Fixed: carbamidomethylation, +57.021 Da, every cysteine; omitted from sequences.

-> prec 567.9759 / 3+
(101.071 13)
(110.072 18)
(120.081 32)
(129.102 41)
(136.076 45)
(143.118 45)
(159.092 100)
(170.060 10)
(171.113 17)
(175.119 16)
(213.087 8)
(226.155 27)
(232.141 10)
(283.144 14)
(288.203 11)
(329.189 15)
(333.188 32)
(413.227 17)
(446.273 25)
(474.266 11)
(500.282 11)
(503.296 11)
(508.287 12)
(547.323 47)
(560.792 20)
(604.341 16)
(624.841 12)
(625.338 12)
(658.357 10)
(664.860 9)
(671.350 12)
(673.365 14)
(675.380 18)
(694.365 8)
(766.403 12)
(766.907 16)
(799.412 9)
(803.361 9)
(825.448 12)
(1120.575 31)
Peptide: AVWPKPAGGYQTITGR
Confidence in the match: 0.99
Alternative assignments: none found
Modified residues: none | Elemental formula: C78H120N22O21 | Calculated monoisotopic mass: 1700.8998 Da | Mass error: +3.5 ppm | Species: Homo sapiens | Measured neutral mass: 1700.906 Da | Order not fixed by the main ion series: A1-V2, P6-Y10
Annotated peaks:
y_1 175.119
y_2 232.141
y_3 333.188
y_4 446.273
y_5 547.323
y_6 675.380
y_11 1120.575
y_11++ 560.792
y_12++ 624.841
y_13++ 673.365
y_14++ 766.403
b_2 171.113
y_6-NH3 658.357
y_6-H2O++ 329.189
a_2 143.118
int(PK) 226.155
int(PKPAGG) 508.287
imm(Q) 101.071
imm(Y) 136.076
imm(W) 159.092
y_12++ isotope 625.338
y_14++ isotope 766.907

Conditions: Organism of origin: Homo sapiens. Protein cleavage by trypsin. Ion dissociation was performed by HCD.